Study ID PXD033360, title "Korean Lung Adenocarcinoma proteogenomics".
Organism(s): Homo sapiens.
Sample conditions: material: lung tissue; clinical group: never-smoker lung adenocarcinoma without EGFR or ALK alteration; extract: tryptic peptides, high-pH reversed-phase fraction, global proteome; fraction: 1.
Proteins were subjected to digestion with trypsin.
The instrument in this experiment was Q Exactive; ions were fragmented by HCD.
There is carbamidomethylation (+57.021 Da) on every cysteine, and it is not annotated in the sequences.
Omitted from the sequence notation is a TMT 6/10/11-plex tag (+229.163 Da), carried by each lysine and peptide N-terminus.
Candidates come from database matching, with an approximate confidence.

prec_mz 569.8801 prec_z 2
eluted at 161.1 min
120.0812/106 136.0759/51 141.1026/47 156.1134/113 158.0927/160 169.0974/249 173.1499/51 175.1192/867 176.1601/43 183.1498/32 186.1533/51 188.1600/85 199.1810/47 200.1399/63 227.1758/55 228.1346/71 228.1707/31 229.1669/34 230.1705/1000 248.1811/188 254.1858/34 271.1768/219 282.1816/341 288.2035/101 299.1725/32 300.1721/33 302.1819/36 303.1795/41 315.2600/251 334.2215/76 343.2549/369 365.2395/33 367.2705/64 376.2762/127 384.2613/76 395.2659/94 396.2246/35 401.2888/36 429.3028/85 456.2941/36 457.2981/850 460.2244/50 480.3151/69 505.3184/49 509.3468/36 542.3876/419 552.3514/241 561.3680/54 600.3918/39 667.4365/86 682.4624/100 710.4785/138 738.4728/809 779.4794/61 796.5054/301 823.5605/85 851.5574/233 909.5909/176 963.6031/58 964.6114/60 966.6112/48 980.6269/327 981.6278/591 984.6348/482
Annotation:
m/z 175.1192: y1
m/z 288.2035: y2
m/z 401.2888: y3
m/z 682.4624: y6
m/z 796.5054: y7
m/z 343.2549: b1
m/z 457.2981: b2
m/z 667.4365: b4
m/z 738.4728: b5
m/z 851.5574: b6
m/z 158.0927: y1-NH3
m/z 271.1768: y2-NH3
m/z 384.2613: y3-NH3
m/z 552.3514: y5-NH3
m/z 779.4794: y7-NH3
m/z 315.2600: a1
m/z 429.3028: a2
m/z 542.3876: a3
m/z 710.4785: a5
m/z 823.5605: a6
m/z 561.3680: prec-NH3++
m/z 141.1026: PA-CO internal
m/z 169.0974: PA internal
m/z 199.1810: IL-CO internal
m/z 200.1399: NI-CO internal
m/z 227.1758: IL internal
m/z 228.1346: NI internal
m/z 282.1816: IPA internal
m/z 395.2659: IPAI internal
m/z 396.2246: NIPA internal
m/z 230.1705: intact tag
Call: LNIPAILR [98%]
Elemental formula: C50[13C]4H96N13[15N]O12
Share of listed intensity explained: 70%
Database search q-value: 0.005
Source protein: PHD finger protein 14 (PHF14, O94880)
Protein's organism: Homo sapiens
Observed mass: 1137.746 Da
Order not fixed by the main ion series: I3-P4